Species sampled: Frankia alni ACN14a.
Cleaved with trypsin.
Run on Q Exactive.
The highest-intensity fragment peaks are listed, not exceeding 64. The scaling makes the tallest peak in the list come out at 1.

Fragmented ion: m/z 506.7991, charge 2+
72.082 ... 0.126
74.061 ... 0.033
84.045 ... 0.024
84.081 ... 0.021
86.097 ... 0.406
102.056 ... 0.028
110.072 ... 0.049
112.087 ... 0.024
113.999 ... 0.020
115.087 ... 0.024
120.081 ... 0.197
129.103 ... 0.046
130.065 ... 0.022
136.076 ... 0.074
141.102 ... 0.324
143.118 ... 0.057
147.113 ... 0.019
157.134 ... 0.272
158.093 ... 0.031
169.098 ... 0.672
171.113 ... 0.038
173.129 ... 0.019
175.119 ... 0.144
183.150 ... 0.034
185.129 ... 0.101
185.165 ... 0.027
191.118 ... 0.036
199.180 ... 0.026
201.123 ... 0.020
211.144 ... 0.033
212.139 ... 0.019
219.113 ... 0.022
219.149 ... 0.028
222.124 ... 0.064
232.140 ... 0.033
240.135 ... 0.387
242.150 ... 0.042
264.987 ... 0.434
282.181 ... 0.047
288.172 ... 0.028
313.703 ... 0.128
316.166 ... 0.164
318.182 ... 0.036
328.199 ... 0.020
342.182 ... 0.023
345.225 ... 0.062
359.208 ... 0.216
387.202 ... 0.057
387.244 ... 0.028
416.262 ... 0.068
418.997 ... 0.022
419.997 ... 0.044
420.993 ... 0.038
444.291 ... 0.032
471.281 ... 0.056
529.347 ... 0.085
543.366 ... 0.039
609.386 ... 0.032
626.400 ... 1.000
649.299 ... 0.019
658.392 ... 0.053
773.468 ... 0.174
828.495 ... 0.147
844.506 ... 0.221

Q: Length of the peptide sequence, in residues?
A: 10 residues.

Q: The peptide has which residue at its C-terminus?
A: It is arginine (R).

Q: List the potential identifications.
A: APAFPLALGR (confident, 99%)

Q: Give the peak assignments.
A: 86.097 -> imm. L/I; 112.087 -> imm. R-NH3; 120.081 -> imm. F; 141.102 -> a2+; 143.118 -> int(LG-CO); 157.134 -> int(LA-CO); 158.093 -> y1-NH3+; 169.098 -> b2+; 171.113 -> int(LG); 175.119 -> y1+; 183.150 -> int(PL-CO); 185.129 -> int(LA); 191.118 -> int(AF-CO); 211.144 -> int(PL); 212.139 -> a3+; 219.113 -> int(AF); 222.124 -> b3-H2O+; 232.140 -> y2+; 240.135 -> b3+; 242.150 -> int(ALG); 282.181 -> int(PLA); 313.703 -> y6++; 316.166 -> int(PAF); 328.199 -> y3-NH3+; 345.225 -> y3+; 359.208 -> a4+; 387.202 -> b4+; 416.262 -> y4+; 471.281 -> y9++; 529.347 -> y5+; 626.400 -> y6+; 773.468 -> y7+; 844.506 -> y8+

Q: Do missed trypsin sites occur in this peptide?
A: Count: 0.

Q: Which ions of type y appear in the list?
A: y1, y2, y3, y4, y5, y6, y7, y8 and y9.

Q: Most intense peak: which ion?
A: m/z 626.400: y6+, the last 6 residues (PLALGR), charge 1+.